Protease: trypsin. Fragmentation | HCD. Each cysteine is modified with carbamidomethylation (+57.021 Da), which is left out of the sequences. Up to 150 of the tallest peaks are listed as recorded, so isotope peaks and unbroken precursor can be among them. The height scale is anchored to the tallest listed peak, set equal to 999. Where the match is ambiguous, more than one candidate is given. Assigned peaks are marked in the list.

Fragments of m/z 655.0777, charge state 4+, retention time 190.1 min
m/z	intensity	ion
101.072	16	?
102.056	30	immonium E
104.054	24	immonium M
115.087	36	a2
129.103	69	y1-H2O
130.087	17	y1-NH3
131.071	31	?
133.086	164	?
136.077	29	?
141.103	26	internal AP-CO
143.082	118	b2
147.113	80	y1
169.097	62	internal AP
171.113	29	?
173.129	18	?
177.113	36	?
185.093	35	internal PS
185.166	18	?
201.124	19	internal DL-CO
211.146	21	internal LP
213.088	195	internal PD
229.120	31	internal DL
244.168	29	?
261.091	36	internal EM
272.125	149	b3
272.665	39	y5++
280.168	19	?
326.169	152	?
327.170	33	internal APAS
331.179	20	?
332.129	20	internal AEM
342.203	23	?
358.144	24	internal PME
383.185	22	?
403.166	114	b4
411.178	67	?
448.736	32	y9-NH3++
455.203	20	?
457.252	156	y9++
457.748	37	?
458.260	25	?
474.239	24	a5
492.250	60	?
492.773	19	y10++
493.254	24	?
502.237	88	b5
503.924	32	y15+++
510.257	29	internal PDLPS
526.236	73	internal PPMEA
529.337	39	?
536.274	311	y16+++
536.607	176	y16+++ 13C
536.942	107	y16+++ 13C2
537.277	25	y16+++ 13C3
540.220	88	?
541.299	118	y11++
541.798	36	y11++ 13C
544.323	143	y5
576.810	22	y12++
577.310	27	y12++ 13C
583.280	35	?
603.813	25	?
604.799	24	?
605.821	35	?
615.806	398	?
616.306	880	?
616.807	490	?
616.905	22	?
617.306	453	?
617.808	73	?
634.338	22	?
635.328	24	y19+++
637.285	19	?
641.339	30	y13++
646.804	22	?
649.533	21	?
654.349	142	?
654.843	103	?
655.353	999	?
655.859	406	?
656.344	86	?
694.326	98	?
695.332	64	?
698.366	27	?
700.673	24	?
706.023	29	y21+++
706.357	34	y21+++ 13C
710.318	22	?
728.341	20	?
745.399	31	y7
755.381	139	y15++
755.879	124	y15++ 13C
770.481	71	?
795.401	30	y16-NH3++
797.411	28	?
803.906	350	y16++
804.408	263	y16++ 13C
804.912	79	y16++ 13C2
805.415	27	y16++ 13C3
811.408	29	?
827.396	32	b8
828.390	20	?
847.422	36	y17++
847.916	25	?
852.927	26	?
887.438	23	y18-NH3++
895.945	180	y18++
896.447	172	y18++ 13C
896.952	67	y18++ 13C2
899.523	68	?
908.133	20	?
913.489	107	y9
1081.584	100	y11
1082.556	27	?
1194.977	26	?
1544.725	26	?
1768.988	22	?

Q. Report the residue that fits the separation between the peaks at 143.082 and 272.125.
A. A difference of 129.043 is observed; it matches glutamate (E), residue mass 129.043.

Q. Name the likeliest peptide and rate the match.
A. AAEMVPDLPSPPMEAPAPASNPSGRK
Match probability: 0.99
Not ruled out: -

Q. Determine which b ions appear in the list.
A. b2, b3, b4, b5 and b8.

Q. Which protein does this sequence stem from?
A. TOM1-like protein 2 (TOM1L2, Q6ZVM7), residues 470 to 495.